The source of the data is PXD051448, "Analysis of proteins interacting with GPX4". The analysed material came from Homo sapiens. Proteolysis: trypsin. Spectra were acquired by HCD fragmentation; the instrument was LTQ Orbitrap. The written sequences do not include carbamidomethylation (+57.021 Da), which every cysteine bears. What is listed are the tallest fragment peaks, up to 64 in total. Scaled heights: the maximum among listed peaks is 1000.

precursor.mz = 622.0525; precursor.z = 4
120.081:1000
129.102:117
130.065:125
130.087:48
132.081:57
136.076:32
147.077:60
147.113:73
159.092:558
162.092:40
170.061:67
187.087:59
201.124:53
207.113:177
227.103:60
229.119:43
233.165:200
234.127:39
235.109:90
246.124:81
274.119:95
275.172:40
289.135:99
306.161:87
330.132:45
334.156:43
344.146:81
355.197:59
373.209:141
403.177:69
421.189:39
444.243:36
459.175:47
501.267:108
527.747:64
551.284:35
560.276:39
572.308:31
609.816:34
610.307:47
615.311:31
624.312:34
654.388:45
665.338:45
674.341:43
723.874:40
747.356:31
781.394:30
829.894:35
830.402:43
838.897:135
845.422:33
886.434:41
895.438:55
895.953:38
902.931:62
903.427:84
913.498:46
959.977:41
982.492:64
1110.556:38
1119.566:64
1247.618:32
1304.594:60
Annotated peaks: 147.077: y(1) +Q | 275.172: y(2) +K | 501.267: y(4) +PE | 572.308: y(5) +A | 1110.556: y(10) | 1247.618: y(11) +H | 624.312: y(11)^2 | 845.422: y(15)^2 | 902.931: y(16)^2 +D | 235.109: b(2) +FS | 421.189: b(3) +W | 615.311: y(11)-18^2 | 665.338: y(12)-17^2 | 403.177: b(3)-18 | 207.113: a(2) | 201.124: internal ID-28 | 227.103: internal PE | 229.119: internal ID | 246.124: internal SW-28 | 274.119: internal SW | 306.161: internal WF-28 | 330.132: internal DDV | 334.156: internal WF | 344.146: internal IDD | 355.197: internal PEK | 459.175: internal DDVE | 120.081: immonium F | 159.092: immonium W | 903.427: y(16)^2 iso1
Possible identities:
1) FSWFIDDVEVHTAQTHAPEKQ | very high
PTMs: none
Chemical formula: C113H161N29O35
Calculated monoisotopic mass: 2484.1710 Da
Share of listed intensity explained: 60%
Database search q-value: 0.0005
Precursor neutral mass: 2484.181 Da
Cleavage: one end was not made by the enzyme